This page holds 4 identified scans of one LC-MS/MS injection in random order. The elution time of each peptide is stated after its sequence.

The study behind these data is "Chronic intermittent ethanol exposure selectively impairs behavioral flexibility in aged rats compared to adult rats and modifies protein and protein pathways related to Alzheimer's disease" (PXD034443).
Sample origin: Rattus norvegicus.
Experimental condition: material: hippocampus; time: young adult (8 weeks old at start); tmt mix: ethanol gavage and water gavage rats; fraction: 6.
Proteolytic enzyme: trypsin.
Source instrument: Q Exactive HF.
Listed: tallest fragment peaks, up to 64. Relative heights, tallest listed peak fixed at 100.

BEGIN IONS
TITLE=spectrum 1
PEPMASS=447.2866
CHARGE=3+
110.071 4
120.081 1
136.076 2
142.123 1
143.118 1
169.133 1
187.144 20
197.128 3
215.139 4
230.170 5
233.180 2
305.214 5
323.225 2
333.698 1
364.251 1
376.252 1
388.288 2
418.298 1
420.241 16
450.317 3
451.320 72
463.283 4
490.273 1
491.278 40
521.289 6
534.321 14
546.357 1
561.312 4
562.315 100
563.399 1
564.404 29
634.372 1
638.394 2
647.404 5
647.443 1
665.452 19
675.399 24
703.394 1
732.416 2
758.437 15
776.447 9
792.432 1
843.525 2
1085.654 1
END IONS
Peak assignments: b3 = 562.315 | y1 = 451.320 | b2 = 491.278 | y2 = 564.404 | b4 = 675.399 | int. IT-CO = 187.144 | y3 = 665.452 | b1 = 420.241 | b5-H2O = 758.437 | a3 = 534.321 | b5 = 776.447 | cleaved tag = 305.214 | a4 = 647.404 | a2 = 463.283 | int. IT = 215.139 | int. IT-H2O = 197.128 | y3-H2O = 647.443
Interpretation: [+304.2071]-DAAITLK[+304.2071] (very high, 99%)
Elution time: 66.2 minutes

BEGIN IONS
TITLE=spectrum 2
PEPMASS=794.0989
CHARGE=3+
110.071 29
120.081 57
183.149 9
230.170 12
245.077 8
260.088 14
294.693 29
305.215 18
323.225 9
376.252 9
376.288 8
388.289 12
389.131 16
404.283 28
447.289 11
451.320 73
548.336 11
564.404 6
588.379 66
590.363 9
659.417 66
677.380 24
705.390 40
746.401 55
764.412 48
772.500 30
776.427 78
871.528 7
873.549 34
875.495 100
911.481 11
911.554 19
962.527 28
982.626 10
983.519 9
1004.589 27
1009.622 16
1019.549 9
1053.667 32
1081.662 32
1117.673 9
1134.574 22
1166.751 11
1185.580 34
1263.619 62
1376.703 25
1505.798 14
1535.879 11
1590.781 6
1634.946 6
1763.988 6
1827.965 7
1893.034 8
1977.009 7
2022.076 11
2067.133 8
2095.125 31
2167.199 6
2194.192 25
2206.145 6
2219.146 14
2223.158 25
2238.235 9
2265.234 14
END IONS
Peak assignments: b5 = 875.495 | b4 = 776.427 | y1 = 451.320 | y2 = 588.379 | y3 = 659.417 | b9 = 1263.619 | b3 = 705.390 | y5 = 873.549 | y4 = 772.500 | imm. H = 110.071 | y2++ = 294.693 | b6 = 962.527 | b1 = 404.283 | y6 = 1004.589 | b10 = 1376.703 | b8 = 1134.574 | cleaved tag = 305.215 | int. SGDE = 389.131 | y11 = 1505.798 | int. SGD = 260.088 | y7 = 1117.673 | b2 = 590.363 | b7 = 1019.549 | a1 = 376.288 | int. DE = 245.077 | y15 = 1977.009 | b12-H2O = 1590.781
Interpretation: [+304.2071]-VWDAVSGDELMTLAHK[+304.2071] (very high, 99%)
Elution time: 95.7 minutes

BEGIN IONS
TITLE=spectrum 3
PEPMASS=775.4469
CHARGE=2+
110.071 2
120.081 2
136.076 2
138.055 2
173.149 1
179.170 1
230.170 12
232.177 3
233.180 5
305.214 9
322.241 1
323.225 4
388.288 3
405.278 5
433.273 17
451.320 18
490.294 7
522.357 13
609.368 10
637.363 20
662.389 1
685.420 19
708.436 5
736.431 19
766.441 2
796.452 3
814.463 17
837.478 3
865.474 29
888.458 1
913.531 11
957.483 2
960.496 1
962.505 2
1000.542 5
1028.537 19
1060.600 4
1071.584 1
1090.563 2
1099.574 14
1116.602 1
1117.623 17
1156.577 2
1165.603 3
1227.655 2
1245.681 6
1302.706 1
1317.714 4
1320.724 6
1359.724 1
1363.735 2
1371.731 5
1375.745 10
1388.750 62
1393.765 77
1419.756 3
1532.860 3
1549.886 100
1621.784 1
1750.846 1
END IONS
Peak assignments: p = 1549.886 | b5 = 865.474 | b3 = 637.363 | b4 = 736.431 | b6 = 1028.537 | y3 = 685.420 | y1 = 451.320 | b1 = 433.273 | y4 = 814.463 | y7 = 1117.623 | b7 = 1099.574 | y2 = 522.357 | y5 = 913.531 | a3 = 609.368 | cleaved tag = 305.214 | b2 = 490.294 | a1 = 405.278 | a6 = 1000.542 | a4 = 708.436 | y6 = 1060.600 | a5 = 837.478 | y4-H2O = 796.452 | p-H2O++ = 766.441 | imm. F = 120.081 | imm. Y = 136.076 | a7 = 1071.584
Interpretation: [+304.2071]-QGFVEYAK[+304.2071] (very high, 99%)
Elution time: 64.9 minutes

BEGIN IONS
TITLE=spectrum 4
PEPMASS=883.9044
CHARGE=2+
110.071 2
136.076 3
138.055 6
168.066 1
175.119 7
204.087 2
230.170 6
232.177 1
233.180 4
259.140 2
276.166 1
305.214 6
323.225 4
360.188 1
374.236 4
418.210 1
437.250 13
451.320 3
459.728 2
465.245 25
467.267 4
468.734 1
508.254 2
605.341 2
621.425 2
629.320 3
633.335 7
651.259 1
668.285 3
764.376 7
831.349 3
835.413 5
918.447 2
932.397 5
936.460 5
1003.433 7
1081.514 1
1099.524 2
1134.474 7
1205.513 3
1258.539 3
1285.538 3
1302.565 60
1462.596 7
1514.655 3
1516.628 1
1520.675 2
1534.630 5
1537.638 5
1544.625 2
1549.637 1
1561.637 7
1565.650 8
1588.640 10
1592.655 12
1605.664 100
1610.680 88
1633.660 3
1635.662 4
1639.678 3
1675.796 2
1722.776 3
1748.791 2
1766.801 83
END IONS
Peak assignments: p = 1766.801 | y11 = 1302.565 | b1 = 465.245 | a1 = 437.250 | y8 = 1003.433 | b4 = 764.376 | y1 = 175.119 | y9 = 1134.474 | b3 = 633.335 | cleaved tag = 305.214 | b5 = 835.413 | b6 = 936.460 | y7 = 932.397 | y10 = 1205.513 | y11-NH3 = 1285.538 | y6 = 831.349 | imm. Y = 136.076 | y5 = 668.285 | b7 = 1099.524 | b6-H2O = 918.447 | a3 = 605.341 | y4 = 508.254 | y2-NH3 = 259.140 | y5-NH3 = 651.259 | y2 = 276.166 | b7-H2O = 1081.514 | y3-NH3 = 360.188
Interpretation: [+304.2071]-C[+57.0215]PAMATYC[+57.0215]MTTR (very high, 99%)
Elution time: 59.4 minutes